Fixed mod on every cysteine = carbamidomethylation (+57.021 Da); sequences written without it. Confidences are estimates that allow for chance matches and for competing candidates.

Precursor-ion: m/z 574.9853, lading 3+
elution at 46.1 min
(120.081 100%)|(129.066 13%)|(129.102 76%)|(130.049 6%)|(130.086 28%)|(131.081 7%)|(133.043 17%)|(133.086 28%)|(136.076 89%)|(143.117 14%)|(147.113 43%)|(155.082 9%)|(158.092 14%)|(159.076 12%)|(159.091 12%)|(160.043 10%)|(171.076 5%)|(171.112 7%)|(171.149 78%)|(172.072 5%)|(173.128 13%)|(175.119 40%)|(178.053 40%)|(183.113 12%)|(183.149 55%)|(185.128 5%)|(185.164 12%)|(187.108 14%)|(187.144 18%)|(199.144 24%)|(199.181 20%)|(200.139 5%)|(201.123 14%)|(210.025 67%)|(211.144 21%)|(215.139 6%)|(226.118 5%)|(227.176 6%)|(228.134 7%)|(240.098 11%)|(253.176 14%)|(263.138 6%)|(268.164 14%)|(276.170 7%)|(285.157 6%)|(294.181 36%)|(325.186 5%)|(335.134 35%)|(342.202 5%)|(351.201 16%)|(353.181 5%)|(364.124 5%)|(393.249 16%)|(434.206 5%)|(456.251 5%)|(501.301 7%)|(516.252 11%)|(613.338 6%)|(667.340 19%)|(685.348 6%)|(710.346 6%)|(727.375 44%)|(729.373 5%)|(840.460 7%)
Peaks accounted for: 147.113 y1 +K; 294.181 y2 +F; 393.249 y3 +V; 613.338 y5 +GY; 727.375 y6 +N; 840.460 y7 +I; 199.144 b2 +VV; 129.102 y1-H2O; 130.086 y1-NH3; 276.170 y2-H2O; 710.346 y6-NH3; 171.149 a2; 268.164 internal PLG; 285.157 internal ING; 335.134 internal NGY; 434.206 internal NGYV; 120.081 Imm-F; 136.076 Imm-Y
Sequence: VVPLGTSQTINGYVFK
Confidence: highly likely, 90%
Other candidates: none
PTMs: none | Precursor mass error: -0.7 ppm | Share of listed intensity explained: 49% | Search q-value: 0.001 | Observed mass: 1721.934 Da

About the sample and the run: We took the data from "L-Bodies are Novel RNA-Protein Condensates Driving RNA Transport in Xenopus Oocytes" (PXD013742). The sample was sourced from Xenopus laevis. Digestion of the proteins employed trypsin. Spectra were acquired on Q Exactive.